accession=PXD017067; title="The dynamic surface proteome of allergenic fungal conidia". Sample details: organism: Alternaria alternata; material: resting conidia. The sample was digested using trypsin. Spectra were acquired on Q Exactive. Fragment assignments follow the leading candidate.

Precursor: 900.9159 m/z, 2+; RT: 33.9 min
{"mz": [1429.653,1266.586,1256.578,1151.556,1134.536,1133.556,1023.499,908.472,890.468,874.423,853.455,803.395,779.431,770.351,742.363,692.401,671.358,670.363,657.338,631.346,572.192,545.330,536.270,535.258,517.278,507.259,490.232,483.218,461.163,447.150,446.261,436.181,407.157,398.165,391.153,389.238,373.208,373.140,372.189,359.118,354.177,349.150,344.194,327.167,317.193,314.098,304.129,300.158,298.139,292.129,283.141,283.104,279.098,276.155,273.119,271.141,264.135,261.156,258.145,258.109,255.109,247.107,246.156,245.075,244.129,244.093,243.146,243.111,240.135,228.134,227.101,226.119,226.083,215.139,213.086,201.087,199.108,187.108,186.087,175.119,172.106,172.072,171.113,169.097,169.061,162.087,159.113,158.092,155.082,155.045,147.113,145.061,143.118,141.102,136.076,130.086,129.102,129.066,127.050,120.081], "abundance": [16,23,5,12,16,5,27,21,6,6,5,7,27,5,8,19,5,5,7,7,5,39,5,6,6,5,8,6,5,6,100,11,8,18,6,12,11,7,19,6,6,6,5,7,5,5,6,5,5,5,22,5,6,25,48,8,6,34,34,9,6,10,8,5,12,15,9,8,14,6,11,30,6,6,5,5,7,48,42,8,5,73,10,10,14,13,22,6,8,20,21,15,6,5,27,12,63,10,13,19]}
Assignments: 147.113 [y1], 276.155 [y2], 389.238 [y3], 446.261 [y4], 545.330 [y5], 692.401 [y6], 779.431 [y7], 908.472 [y8], 1023.499 [y9], 1151.556 [y10], 1266.586 [y11], 1429.653 [y12], 187.108 [b2], 244.129 [b3], 372.189 [b4], 129.102 [y1-H2O], 130.086 [y1-NH3], 258.145 [y2-H2O], 890.468 [y8-H2O], 1133.556 [y10-H2O], 1134.536 [y10-NH3], 770.351 [y13-H2O++], 169.097 [b2-H2O], 226.119 [b3-H2O], 354.177 [b4-H2O], 159.113 [a2], 344.194 [a4], 127.050 [int. SG-H2O], 143.118 [int. GL-CO], 145.061 [int. SG], 158.092 [int. GQ-CO], 171.113 [int. GL], 186.087 [int. GQ], 244.093 [int. DQ], 245.075 [int. DE], 255.109 [int. SGQ-H2O], 264.135 [int. QY-CO], 273.119 [int. SGQ], 279.098 [int. YD], 292.129 [int. QY], 349.150 [int. GQY], 359.118 [int. DQD], 407.157 [int. QYD], 436.181 [int. SGQY], 120.081 [F immonium], 136.076 [Y immonium]
Ranking:
* VSGQYDQDESFVGLEK: almost certain
Modifications: none; Molecular formula: C78H117N19O30; Matched intensity: 64%; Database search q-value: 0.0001; Measured neutral mass: 1799.817 Da; Peptide ends: one end was not made by the enzyme